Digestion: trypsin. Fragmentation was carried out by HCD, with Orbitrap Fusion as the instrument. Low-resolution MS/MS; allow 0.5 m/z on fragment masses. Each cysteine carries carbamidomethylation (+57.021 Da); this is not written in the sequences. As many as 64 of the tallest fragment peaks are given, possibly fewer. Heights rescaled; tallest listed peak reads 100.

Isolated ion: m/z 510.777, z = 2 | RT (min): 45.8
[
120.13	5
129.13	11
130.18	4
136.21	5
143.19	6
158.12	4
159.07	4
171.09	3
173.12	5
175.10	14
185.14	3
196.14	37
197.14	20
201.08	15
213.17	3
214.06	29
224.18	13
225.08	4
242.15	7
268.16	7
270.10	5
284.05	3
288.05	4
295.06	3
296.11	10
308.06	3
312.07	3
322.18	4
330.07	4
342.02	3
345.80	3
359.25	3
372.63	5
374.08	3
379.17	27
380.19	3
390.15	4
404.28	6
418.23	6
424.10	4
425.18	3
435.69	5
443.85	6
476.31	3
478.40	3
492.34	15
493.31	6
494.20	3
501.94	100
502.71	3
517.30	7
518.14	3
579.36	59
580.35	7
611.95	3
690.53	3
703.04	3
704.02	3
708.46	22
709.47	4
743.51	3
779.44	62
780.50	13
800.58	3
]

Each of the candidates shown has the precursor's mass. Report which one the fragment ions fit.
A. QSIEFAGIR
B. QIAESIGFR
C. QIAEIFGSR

Answer: B
Tally of matched b and y ions: 2 for A, 9 for B and 6 for C.

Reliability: 99%
Peak labels: 120.13: imm. F; 158.12: y(1)-NH3; 175.10: y(1); 214.06: a(2); 224.18: b(2)-H2O; 242.15: b(2); 296.11: b(3)-NH3; 322.18: y(2); 379.17: y(3); 380.19: y(3) M+1; 492.34: y(4); 493.31: y(4) M+1; 501.94: prec-H2O(2+); 579.36: y(5); 580.35: y(5) M+1; 708.46: y(6); 709.47: y(6) M+1; 779.44: y(7); 780.50: y(7) M+1